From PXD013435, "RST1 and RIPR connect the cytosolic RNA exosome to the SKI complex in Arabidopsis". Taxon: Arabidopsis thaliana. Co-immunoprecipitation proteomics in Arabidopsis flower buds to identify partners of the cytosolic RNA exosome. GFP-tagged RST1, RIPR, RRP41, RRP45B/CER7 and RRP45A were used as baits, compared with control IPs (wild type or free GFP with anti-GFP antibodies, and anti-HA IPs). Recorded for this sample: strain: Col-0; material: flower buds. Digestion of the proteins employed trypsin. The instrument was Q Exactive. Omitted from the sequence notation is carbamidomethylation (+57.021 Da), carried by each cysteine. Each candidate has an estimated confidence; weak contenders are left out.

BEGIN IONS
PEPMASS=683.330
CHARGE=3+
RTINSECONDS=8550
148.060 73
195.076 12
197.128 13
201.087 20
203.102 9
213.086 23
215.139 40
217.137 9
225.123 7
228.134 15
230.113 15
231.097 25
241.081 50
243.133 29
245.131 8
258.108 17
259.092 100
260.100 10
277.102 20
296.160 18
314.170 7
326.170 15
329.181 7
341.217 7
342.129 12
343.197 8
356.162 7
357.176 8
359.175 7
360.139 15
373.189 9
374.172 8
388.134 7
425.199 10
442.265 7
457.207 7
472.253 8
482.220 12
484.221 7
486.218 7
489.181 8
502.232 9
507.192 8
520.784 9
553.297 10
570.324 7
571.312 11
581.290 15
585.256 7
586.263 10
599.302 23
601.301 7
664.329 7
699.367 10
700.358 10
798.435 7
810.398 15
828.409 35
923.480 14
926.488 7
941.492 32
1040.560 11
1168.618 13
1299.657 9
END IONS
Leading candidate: EIAEGVTQIVQMLETEEE - secure
PTMs: none; Molecular formula: C86H142N20O35S; Theoretical neutral mass: 2046.9667 Da; Explained intensity: 76%; Bond coverage: 11 of 17; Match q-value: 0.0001; Neutral mass: 2046.968 Da
Fragment annotation:
y1+	148.060
int. AE	201.087
int. ET-CO	203.102
int. ET-H2O	213.086
a2+	215.139
int. ML-CO	217.137
b2-H2O+	225.123
int. VQ	228.134
int. TQ	230.113
int. ET	231.097
b2+	243.133
int. ML	245.131
int. AEG	258.108
y2-H2O+	259.092
y2+	277.102
b3-H2O+	296.160
b3+	314.170
int. VTQ	329.181
int. QIV	341.217
int. ETE-H2O	342.129
int. TQI	343.197
int. MLE-H2O	356.162
int. AEGV	357.176
int. VQM	359.175
int. ETE	360.139
int. QML	373.189
int. MLE	374.172
y3-H2O+	388.134
b4-H2O+	425.199
int. VTQI	442.265
b5-H2O+	482.220
y4-H2O+	489.181
int. QMLE	502.232
y4+	507.192
b6-H2O+	581.290
b6+	599.302
b8-H2O+	810.398
b8+	828.409
b9-H2O+	923.480
b9+	941.492
b10+	1040.560
b11+	1168.618
b12+	1299.657